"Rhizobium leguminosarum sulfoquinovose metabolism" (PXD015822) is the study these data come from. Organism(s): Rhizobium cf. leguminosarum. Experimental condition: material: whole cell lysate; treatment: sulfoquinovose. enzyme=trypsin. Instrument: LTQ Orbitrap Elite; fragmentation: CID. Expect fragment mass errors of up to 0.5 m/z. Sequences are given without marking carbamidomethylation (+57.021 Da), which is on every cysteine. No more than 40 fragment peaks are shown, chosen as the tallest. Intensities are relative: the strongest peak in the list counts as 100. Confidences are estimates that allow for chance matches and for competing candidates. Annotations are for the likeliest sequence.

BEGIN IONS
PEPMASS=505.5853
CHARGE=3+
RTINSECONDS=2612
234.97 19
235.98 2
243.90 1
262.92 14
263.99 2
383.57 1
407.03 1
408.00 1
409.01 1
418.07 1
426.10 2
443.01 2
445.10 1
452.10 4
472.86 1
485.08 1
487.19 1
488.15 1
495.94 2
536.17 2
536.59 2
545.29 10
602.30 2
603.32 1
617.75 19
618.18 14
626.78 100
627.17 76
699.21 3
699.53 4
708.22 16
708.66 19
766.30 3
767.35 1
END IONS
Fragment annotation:
* 626.78 = y11++
* 234.97 = a2
* 617.75 = y11-H2O++
* 708.66 = y12++
* 262.92 = b2
* 545.29 = y10++
* 452.10 = y9++
* 699.21 = y12-H2O++
* 766.30 = y8
* 426.10 = b3
* 767.35 = y8 isotope
Peptide call: VYYWHTGYAGGIK
P(correct): 99%
Alternative assignments: nothing close
Modifications: none | Formula: C74H99N17O18 | Monoisotopic mass: 1513.7354 Da | Precursor error: -0.9 ppm | Intensity explained: 59% | Backbone bonds with an ion: 5 of 12 | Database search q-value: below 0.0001 | Precursor neutral mass: 1513.734 Da | Order not fixed by the main ion series: T6-K13